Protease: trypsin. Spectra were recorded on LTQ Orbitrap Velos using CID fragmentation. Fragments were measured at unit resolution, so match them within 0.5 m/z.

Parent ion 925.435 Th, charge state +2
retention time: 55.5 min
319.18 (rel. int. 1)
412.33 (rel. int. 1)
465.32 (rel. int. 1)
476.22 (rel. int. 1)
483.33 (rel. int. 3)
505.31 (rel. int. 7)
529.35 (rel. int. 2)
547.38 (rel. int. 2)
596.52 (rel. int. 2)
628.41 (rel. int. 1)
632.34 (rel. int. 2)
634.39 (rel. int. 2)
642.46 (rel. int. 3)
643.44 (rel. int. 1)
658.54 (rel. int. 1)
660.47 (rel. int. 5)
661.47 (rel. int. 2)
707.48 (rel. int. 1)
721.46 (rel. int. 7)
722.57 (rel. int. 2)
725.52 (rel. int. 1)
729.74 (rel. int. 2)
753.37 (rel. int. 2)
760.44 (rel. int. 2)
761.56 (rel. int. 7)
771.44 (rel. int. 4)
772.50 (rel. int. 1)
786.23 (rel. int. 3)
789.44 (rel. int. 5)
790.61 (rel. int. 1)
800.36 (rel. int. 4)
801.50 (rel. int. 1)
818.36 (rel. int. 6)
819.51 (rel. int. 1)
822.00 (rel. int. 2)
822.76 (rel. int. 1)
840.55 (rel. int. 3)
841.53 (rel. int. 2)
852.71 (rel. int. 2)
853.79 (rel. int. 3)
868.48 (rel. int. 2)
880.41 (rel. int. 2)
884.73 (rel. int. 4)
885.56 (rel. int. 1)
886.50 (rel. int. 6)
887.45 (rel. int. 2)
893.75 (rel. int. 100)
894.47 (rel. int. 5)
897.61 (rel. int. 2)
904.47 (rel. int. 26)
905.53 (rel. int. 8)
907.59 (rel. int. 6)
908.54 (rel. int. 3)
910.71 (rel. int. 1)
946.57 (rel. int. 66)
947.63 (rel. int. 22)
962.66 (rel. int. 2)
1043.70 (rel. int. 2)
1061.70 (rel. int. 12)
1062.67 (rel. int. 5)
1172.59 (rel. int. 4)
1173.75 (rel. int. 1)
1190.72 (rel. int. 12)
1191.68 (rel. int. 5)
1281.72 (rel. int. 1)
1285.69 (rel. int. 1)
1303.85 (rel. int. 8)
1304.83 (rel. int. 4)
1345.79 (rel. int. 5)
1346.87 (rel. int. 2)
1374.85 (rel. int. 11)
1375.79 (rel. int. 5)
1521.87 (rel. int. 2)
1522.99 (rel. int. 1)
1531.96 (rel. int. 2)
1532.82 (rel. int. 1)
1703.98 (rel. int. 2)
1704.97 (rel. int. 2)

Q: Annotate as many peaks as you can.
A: 505.31: y4; 547.38: b6; 642.46: b7-H2O; 643.44: b7-H2O M+1; 660.47: b7; 661.47: b7 M+1; 721.46: y6; 722.57: y6 M+1; 771.44: b8-H2O; 772.50: b8-H2O M+1; 789.44: b8; 790.61: b8 M+1; 818.36: y14 2+; 853.79: y15 2+; 886.50: b9-H2O; 887.45: b9-H2O M+1; 904.47: b9; 905.53: b9 M+1; 946.57: y8; 947.63: y8 M+1; 1061.70: y9; 1062.67: y9 M+1; 1172.59: y10-H2O; 1173.75: y10-H2O M+1; 1190.72: y10; 1191.68: y10 M+1; 1303.85: y11; 1304.83: y11 M+1; 1345.79: b13; 1346.87: b13 M+1; 1374.85: y12; 1375.79: y12 M+1; 1531.96: b14; 1532.82: b14 M+1

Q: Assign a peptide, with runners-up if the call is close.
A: GSALM[+15.9949]ALEDPKSEWGDK (confident)

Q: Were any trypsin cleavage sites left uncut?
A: Yes, 1: after K11.

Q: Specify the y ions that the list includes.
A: y4, y6, y8, y9, y10, y11, y12, y14 and y15.